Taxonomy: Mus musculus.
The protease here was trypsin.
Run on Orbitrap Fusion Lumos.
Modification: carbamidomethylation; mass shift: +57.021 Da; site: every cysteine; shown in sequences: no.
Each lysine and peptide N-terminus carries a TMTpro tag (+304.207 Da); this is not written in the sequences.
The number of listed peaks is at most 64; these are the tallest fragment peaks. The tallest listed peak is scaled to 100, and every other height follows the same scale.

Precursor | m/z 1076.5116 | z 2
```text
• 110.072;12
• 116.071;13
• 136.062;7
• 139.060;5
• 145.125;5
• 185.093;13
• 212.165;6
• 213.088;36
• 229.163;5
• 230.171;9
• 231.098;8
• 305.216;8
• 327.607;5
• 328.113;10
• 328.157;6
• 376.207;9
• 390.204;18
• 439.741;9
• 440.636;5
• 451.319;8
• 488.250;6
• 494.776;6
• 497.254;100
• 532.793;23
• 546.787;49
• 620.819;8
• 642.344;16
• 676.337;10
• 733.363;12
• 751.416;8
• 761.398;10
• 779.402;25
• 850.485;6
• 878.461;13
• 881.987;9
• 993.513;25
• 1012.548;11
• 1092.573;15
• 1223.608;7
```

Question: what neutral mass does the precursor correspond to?
2151.009 Da, found by subtracting 1.00728 from the m/z and multiplying the difference by 2.

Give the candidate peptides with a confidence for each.
1. SYSHVDVMQNIMDPDP (high)

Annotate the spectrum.
110.072 immonium H; 116.071 y1; 213.088 y2-H2O; 231.098 y2; 305.216 whole tag; 328.113 internal DPD; 642.344 b3; 676.337 b9(2+); 733.363 b10(2+); 761.398 b4-H2O; 779.402 b4; 878.461 b5; 993.513 b6; 1092.573 b7; 1223.608 b8

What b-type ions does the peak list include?
b3, b4, b5, b6, b7, b8, b9 and b10.

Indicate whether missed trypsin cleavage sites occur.
No, none.